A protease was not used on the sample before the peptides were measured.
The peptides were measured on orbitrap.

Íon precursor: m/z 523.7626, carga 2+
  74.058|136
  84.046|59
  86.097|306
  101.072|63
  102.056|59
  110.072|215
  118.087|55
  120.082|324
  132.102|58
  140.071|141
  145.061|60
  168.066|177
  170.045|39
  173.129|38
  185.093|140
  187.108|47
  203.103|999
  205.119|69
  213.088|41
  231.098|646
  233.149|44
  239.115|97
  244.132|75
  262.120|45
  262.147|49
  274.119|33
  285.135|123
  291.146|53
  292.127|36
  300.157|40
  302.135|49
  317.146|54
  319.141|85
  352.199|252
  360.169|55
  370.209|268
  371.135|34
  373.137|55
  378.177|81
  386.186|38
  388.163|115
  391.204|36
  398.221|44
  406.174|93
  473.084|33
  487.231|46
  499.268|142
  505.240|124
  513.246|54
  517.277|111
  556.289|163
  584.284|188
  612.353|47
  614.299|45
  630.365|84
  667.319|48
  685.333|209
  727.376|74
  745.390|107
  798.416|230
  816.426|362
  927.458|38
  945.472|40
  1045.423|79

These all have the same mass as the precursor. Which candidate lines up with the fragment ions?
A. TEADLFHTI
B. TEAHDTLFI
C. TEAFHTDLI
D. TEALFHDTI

Pick A, TEADLFHTI.

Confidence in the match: very strong, 99%
Identified fragments:
ion	m/z
y1	132.102
y2	233.149
y3	370.209
y4	517.277
y5	630.365
y6	745.390
y7	816.426
y8	945.472
b2	231.098
b3	302.135
y3-18	352.199
y4-18	499.268
y5-18	612.353
y6-18	727.376
y7-18	798.416
y8-18	927.458
b2-18	213.088
a2	203.103
int(HT)	239.115
int(FH)	285.135
int(ADL)	300.157
int(FHT)	386.186
int(LFH)	398.221
int(DLFH)	513.246
immonium E-18	84.046
immonium L/I	86.097
immonium E	102.056
immonium H	110.072
immonium F	120.082